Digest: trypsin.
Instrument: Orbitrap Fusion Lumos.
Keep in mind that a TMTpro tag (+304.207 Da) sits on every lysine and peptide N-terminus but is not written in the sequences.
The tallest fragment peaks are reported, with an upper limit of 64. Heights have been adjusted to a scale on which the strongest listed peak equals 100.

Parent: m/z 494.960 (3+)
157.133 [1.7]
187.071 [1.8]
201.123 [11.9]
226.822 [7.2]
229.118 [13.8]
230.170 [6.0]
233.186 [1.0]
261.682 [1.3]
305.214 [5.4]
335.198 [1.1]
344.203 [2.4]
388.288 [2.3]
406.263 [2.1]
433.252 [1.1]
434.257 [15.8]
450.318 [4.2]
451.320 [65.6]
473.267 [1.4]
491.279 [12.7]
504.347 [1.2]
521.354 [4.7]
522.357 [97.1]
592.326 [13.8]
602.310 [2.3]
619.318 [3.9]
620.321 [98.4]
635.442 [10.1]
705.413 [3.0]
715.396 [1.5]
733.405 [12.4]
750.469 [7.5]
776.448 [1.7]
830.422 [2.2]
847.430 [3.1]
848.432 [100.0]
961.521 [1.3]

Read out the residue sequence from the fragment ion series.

The 3+ precursor ion, m/z 494.960, has neutral mass 1481.858 Da.

y series, reading in from the C-terminus, initial value water plus a proton (19.018):
y1 451.320: +432.302 = K(+304.21)
y2 522.357: +71.037 = A
y3 635.442: +113.085 = L/I
y4 750.469: +115.027 = D
Spacing between the final y ion and MH+: 732.40 = a stretch of undetermined residues

b ions read from the N-terminal end; the starting point is a proton (1.007):
b1 434.257: +433.250 = E with the terminal +304.21
b2 491.279: +57.022 = G
b3 620.321: +129.042 = E
b4 733.405: +113.084 = L/I
b5 848.432: +115.027 = D
b6 961.521: +113.089 = L/I
Last b ion to MH+ minus water: 503.33 = tentatively A + K(+304.21), order unknown

Answer: the peptide is EGEIDIAK, with calculated mass 1481.859 Da. Note that the steps do not separate L from I.

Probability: 99%
What each peak is: [(187.071, "internal GE"), (201.123, "internal ID-CO"), (229.118, "internal ID"), (261.682, "y2^2"), (305.214, "intact tag"), (406.263, "a1"), (434.257, "b1"), (451.320, "y1"), (473.267, "b2-H2O"), (491.279, "b2"), (504.347, "y2-H2O"), (522.357, "y2"), (592.326, "a3"), (602.310, "b3-H2O"), (620.321, "b3"), (635.442, "y3"), (705.413, "a4"), (715.396, "b4-H2O"), (733.405, "b4"), (750.469, "y4"), (830.422, "b5-H2O"), (848.432, "b5"), (961.521, "b6")]